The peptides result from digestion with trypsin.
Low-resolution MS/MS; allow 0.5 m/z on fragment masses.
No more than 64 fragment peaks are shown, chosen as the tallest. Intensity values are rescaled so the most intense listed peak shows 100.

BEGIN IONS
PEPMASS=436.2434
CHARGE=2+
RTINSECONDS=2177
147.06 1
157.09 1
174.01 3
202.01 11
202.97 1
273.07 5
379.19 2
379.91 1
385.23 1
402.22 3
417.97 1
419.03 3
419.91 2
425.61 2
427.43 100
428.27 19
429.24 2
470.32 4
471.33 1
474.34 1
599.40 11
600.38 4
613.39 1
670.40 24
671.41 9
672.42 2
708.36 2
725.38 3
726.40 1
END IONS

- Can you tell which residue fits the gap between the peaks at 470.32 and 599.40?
  The match is glutamate (E): gap 129.08, residue mass 129.04.

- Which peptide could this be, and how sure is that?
  NSAEPLIK
Certainty: fairly confident

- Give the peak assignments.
  147.06 y1, 174.01 a2, 202.01 b2, 273.07 b3, 402.22 b4, 427.43 prec-18^2+, 470.32 y4, 471.33 y4 isotope, 599.40 y5, 600.38 y5 isotope, 670.40 y6, 671.41 y6 isotope, 708.36 b7-17, 725.38 b7, 726.40 b7 isotope

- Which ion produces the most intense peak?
  Ion: prec-18^2+. m/z: 427.43. Corresponds to the whole peptide after loss of water.

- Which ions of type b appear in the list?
  b2, b3, b4 and b7.